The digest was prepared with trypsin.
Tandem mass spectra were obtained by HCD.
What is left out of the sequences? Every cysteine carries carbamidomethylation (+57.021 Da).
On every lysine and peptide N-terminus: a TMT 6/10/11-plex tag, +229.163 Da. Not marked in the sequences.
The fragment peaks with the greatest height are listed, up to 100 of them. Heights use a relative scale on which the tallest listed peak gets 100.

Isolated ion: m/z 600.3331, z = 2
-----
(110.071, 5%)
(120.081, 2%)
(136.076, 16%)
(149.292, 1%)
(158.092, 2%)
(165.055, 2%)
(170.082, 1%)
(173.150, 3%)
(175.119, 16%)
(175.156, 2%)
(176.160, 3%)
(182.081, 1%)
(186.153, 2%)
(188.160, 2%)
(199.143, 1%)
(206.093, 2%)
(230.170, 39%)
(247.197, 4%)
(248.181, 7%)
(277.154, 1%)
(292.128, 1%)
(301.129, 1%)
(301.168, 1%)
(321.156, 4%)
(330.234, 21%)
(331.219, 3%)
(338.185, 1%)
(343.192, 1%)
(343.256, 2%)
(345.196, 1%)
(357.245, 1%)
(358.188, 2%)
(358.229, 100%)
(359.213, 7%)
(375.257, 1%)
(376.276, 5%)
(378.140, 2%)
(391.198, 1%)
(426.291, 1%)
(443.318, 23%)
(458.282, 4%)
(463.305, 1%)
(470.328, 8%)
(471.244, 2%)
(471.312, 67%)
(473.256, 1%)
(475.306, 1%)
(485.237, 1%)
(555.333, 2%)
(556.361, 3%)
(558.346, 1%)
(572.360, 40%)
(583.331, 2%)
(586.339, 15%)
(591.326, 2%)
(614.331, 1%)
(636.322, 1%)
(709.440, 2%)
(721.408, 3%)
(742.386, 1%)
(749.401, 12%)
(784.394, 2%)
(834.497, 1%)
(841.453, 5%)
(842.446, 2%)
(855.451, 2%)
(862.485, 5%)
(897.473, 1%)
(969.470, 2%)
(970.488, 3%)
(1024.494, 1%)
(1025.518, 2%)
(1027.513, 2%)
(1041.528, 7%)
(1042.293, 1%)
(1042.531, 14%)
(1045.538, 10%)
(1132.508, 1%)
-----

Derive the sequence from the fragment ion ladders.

The neutral mass is 1198.652 Da for the 2+ precursor at m/z 600.3331.

y-ion series, C-terminus onward, starting at 19.018 (water plus a proton):
y1 175.119: +156.101 = R
y2 338.185: +163.066 = Y
y4 614.331: +276.146 = a gap that fits L/I + Y (order open)
y5 742.386: +128.055 = Q
y6 841.453: +99.067 = V
Spacing between the final y ion and MH+: 358.21 = E with the terminal +229.16

b ions read from the N-terminal end; the starting point is a proton (1.007):
b1 359.213: +358.206 = E with the terminal +229.16
b2 458.282: +99.069 = V
b3 586.339: +128.057 = Q
b4 749.401: +163.062 = Y
b5 862.485: +113.084 = L/I
Mass difference, last b ion to MH+ minus H2O: 319.16 = a gap that fits R + Y (order open)

Result: EVQYLYR, 1198.655 Da (calculated). The masses do not tell L from I, so that choice is not read from the ladders.

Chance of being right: 0.98
Identified fragments:
* 136.076 = immonium Y
* 158.092 = y1-NH3
* 175.119 = y1
* 230.170 = tag ion
* 321.156 = y2-NH3
* 331.219 = a1
* 338.185 = y2
* 359.213 = b1
* 458.282 = b2
* 558.346 = a3
* 586.339 = b3
* 591.326 = precursor-H2O++
* 614.331 = y4
* 721.408 = a4
* 742.386 = y5
* 749.401 = b4
* 841.453 = y6
* 862.485 = b5